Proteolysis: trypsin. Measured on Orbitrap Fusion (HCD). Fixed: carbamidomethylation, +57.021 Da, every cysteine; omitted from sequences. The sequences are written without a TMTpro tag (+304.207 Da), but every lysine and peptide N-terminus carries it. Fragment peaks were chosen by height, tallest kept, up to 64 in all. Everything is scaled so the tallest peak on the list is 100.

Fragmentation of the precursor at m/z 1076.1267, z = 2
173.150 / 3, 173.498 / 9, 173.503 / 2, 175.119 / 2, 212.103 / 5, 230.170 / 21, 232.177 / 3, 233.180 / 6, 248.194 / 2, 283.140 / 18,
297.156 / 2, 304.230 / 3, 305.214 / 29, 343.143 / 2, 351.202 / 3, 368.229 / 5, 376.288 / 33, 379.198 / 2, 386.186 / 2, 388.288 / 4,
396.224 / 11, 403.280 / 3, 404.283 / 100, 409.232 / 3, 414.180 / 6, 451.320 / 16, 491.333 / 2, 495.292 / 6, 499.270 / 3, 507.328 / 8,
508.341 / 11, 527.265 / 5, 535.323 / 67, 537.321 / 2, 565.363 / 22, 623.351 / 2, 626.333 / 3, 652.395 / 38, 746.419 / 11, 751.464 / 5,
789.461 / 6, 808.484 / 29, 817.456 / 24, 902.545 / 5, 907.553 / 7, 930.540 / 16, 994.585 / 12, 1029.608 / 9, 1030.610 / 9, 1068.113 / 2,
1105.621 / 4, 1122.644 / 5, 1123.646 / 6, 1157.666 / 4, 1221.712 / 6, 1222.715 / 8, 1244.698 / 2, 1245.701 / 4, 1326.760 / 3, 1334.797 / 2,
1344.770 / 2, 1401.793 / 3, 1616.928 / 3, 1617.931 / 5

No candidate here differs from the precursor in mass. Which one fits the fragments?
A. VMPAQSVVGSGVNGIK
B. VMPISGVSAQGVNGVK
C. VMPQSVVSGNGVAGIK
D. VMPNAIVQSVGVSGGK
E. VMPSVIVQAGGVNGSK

Option D, VMPNAIVQSVGVSGGK.

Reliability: high
Annotated peaks:
404.283: b1
535.323: b2
652.395: y4
376.288: a1
808.484: y6
305.214: tag ion
817.456: b5
565.363: y3
283.140: PNA internal
451.320: y1
930.540: b6
994.585: y8
396.224: PNAI internal
746.419: b4
508.341: y2
1030.610: b7 M+1
1029.608: b7
1222.715: y10 M+1
507.328: a2
907.553: y7
1123.646: y9 M+1
1221.712: y10
495.292: PNAIV internal
789.461: a5
414.180: MPNA internal
212.103: PN internal
1122.644: y9
751.464: y5
902.545: a6
1617.931: y14 M+1
1157.666: b8
1105.621: y9-NH3
1616.928: y14
343.143: MPN internal
623.351: PNAIVQ internal
1334.797: y11
1244.698: b9